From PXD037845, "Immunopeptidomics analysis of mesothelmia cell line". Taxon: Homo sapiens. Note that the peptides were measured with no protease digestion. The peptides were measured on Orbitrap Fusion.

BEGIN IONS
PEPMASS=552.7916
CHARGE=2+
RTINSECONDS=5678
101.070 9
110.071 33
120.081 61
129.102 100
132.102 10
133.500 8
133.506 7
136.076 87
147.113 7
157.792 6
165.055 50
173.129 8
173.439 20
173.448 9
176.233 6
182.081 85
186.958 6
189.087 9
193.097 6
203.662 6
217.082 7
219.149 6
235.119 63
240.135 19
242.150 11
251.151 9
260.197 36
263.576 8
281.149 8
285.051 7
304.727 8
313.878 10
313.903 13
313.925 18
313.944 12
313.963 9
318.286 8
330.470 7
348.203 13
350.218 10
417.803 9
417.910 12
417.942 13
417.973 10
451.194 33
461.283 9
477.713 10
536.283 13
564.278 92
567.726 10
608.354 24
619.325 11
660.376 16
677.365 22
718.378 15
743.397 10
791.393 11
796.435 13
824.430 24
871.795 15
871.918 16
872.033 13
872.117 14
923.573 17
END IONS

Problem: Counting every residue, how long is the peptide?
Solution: Length: 9 residues.

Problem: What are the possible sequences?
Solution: SEPHLIFVY [99%]

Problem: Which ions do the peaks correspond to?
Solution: Imm-H 110.07, Imm-F 120.08, Imm-Y 136.08, y1 182.08, a2 189.09, b2 217.08, y2 281.15, PHL internal 348.20, b4 451.19, a5 536.28, b5 564.28, PHLIF internal 608.35, b6 677.37, a7 796.44, b7 824.43

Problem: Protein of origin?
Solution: Paired amphipathic helix protein Sin3b (SIN3B, O75182), residues 648 to 656.